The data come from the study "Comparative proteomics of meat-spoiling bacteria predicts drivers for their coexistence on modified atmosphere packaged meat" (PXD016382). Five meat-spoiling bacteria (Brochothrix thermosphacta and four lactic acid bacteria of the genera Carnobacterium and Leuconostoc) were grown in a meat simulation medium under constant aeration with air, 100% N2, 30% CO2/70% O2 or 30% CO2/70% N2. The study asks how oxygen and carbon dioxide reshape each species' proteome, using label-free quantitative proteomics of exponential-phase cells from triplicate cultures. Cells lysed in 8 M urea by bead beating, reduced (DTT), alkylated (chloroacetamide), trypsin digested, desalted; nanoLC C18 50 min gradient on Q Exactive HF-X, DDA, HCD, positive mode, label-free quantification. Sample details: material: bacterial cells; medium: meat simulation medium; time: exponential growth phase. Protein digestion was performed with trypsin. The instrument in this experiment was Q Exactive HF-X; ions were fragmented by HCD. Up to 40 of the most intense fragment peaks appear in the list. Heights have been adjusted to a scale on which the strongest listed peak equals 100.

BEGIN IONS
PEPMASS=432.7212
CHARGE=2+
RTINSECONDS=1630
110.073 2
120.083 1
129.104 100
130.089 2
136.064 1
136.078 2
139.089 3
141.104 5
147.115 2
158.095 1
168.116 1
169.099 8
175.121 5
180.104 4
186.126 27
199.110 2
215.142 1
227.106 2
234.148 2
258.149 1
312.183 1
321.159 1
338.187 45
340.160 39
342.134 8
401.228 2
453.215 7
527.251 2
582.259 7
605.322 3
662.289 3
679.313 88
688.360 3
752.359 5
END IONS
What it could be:
* GKPEDYR | high, 99%
PTMs: none
Molecular formula: C37H57N11O13
Precursor mass error: +16.3 ppm
Cleavages seen: 5 of 6
Neutral mass: 863.428 Da
Identified fragments: 136.078 -> imm(Y) | 158.095 -> y1-NH3 | 168.116 -> b2-H2O | 169.099 -> b2-NH3 | 175.121 -> y1 | 186.126 -> b2 | 199.110 -> PE-CO internal | 227.106 -> PE internal | 321.159 -> y2-NH3 | 338.187 -> y2 | 340.160 -> y5++ | 342.134 -> PED internal | 453.215 -> y3 | 527.251 -> b5 | 582.259 -> y4 | 662.289 -> y5-NH3 | 679.313 -> y5